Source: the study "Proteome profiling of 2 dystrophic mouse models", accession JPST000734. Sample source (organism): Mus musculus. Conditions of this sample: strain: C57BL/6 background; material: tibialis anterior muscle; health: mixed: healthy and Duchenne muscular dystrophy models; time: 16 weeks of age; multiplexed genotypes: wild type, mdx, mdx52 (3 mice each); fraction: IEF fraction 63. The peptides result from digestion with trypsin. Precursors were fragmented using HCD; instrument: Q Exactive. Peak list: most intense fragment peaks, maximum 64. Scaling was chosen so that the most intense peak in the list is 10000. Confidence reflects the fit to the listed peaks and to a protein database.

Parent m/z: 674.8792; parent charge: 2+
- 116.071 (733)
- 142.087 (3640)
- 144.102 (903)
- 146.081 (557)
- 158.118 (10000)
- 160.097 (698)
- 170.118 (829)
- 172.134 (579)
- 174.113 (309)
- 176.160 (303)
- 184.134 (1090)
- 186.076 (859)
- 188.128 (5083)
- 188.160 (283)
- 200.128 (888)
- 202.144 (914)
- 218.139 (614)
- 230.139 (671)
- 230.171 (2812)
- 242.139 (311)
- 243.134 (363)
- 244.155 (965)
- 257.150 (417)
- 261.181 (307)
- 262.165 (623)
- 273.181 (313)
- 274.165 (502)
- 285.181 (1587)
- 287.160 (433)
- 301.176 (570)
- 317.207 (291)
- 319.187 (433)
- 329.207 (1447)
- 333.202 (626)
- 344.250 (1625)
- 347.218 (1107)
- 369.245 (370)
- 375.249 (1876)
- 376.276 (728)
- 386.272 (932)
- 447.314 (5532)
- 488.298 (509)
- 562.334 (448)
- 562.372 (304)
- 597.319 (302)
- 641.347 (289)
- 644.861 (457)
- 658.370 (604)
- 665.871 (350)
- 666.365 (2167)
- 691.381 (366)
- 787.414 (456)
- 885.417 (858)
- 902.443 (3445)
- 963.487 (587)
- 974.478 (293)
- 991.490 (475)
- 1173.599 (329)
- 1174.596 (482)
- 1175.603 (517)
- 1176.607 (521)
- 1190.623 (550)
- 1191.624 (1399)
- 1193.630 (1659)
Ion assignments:
- y2, 447.31
- b5, 902.44
- tag ion, 230.17
- precursor-NH3++, 666.37
- b1, 386.27
- b5-NH3, 885.42
- y1, 376.28
- b3, 658.37
- y6, 963.49
- b4, 787.41
- y3, 562.33
- y4, 691.38
- precursor-H2O++, 665.87
- b3-NH3, 641.35
Putative peptide: [+229.1629]-RE[+14.0157]EEDAK[+229.1629] (low, 45%); else [+229.1629]-REE[+14.0157]EDAK[+229.1629] (low, 45%)
Too few site-determining ions to place the modification firmly.
Protein match: Troponin T, fast skeletal muscle (Tnnt3, Q9QZ47)
Residues: 142-148
Organism: Mus musculus
Measured neutral mass: 1347.744 Da